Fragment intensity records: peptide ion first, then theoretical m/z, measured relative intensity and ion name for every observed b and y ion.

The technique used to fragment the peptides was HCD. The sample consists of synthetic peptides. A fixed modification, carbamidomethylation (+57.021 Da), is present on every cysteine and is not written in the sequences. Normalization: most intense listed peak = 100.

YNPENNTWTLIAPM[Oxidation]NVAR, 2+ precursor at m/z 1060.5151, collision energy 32
175.119	9 y1;
246.156	7 y2;
278.114	19 b2;
345.224	3 y3;
459.267	3 y4;
504.209	3 b4;
606.303	2 y5;
618.252	3 b5;
703.356	81 y6;
732.295	2 b6;
774.393	100 y7;
833.342	3 b7;
887.477	44 y8;
921.962	16 y16(2+);
1000.561	29 y9;
1019.422	3 b8;
1101.609	51 y10;
1233.553	2 b10;
1287.688	33 y11;
1388.735	14 y12;
1502.778	9 y13;
1616.821	8 y14;
1745.864	2 y15;
1842.917	3 y16

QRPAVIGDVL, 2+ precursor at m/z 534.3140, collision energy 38
132.102	10 y1;
231.170	7 y2;
276.666	2 b5(2+);
285.167	13 b2;
333.208	2 b6(2+);
361.719	1 b7(2+);
453.257	9 b4;
552.325	51 b5;
665.409	8 b6;
722.431	6 b7;
837.458	100 b8;
936.526	2 b9

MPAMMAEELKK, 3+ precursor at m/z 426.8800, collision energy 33
147.113	62 y1;
194.650	4 y3(2+);
229.101	7 b2;
275.208	42 y2;
300.138	100 b3;
323.692	1 y5(2+);
359.211	4 y6(2+);
388.292	33 y3;
424.731	9 y7(2+);
431.178	39 b4;
490.251	11 y8(2+);
517.334	31 y4;
525.770	10 y9(2+);
562.219	8 b5;
574.296	21 y10(2+);
633.256	3 b6;
646.377	29 y5;
717.414	57 y6;
848.455	55 y7;
979.495	34 y8;
1050.532	28 y9

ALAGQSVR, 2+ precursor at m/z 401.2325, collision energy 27
175.119	4 y1;
185.128	32 b2;
245.143	1 y4(2+);
256.166	3 b3;
309.172	2 y6(2+);
361.219	7 y3;
365.714	2 y7(2+);
489.278	5 y4;
546.299	33 y5;
617.337	100 y6;
730.421	1 y7

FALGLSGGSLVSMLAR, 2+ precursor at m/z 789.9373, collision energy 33
175.119	5 y1;
219.113	35 b2;
246.156	5 y2;
332.197	5 b3;
359.240	4 y3;
389.218	24 b4;
490.281	5 y4;
502.302	4 b5;
539.290	1 y11(2+);
577.313	21 y5;
589.334	2 b6;
676.381	17 y6;
680.884	3 y14(2+);
789.465	12 y7;
876.497	10 y8;
933.519	18 y9;
990.540	54 y10;
1077.572	100 y11;
1190.656	16 y12;
1247.678	41 y13;
1360.762	7 y14

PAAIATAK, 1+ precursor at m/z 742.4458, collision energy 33
147.113	8 y1;
169.097	21 b2;
218.150	9 y2;
240.134	100 b3;
319.198	28 y3;
353.218	48 b4;
390.235	46 y4;
424.255	40 b5;
503.319	18 y5;
525.303	19 b6;
574.356	15 y6;
596.340	10 b7;
645.393	6 y7

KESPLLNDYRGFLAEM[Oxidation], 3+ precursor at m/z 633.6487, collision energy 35
166.053	100 y1;
173.092	2 b3(2+);
258.145	8 b2;
295.096	10 y2;
345.177	13 b3;
366.133	6 y3;
442.230	2 b4;
479.217	1 y4;
555.314	9 b5;
608.820	3 b10(2+);
637.330	6 b11(2+);
668.398	5 b6;
710.865	14 b12(2+);
767.407	18 b13(2+);
802.925	16 b14(2+);
839.408	2 y7;
867.446	10 b15(2+);
897.468	7 b8;
1002.471	1 y8

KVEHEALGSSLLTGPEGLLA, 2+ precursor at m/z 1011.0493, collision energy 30
203.139	32 y2;
228.171	4 b2;
357.213	6 b3;
494.272	11 b4;
519.764	10 b10(2+);
576.306	8 b11(2+);
599.340	33 y6;
623.315	16 b5;
632.848	13 b12(2+);
656.361	34 y7;
683.372	19 b13(2+);
694.352	23 b6;
711.883	17 b14(2+);
757.409	18 y8;
760.409	10 b15(2+);
807.436	42 b7;
824.931	27 b16(2+);
853.441	100 b17(2+);
864.457	13 b8;
870.493	8 y9;
909.983	87 b18(2+);
951.489	13 b9;
966.525	36 b19(2+);
1038.521	14 b10;
1151.605	30 b11;
1264.690	51 b12;
1365.737	27 b13;
1422.759	10 b14

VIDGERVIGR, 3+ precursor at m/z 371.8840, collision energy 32
175.119	17 y1;
213.160	3 b2;
232.140	8 y2;
300.701	10 y5(2+);
345.224	10 y3;
385.214	3 b7(2+);
393.733	100 y7(2+);
444.293	12 y4;
451.246	58 y8(2+);
507.788	41 y9(2+);
670.352	2 b6;
769.420	4 b7